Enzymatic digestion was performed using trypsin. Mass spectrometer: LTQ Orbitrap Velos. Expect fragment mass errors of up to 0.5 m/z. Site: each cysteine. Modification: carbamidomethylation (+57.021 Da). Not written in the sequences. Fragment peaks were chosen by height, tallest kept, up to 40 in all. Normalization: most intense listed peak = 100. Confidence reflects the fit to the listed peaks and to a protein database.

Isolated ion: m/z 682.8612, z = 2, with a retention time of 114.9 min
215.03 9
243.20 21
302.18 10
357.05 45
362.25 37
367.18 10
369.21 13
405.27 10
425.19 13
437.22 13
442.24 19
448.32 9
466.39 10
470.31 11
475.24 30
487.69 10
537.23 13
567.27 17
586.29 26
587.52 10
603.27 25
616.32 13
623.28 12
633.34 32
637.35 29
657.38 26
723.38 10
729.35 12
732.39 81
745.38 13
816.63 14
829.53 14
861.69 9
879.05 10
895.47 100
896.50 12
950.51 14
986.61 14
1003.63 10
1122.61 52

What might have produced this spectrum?
LENLYEQISQK (confident)

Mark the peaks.
a2 215.03, b2 243.20, y5++ 302.18, b3 357.05, y3 362.25, y6++ 367.18, a4 442.24, y7++ 448.32, b4 470.31, y4 475.24, y5-NH3 586.29, y5 603.27, b5-NH3 616.32, b5 633.34, y6 732.39, b6-NH3 745.38, y7 895.47, y7 isotope 896.50, b8 1003.63, y9 1122.61

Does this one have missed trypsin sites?
Missed cleavages: none.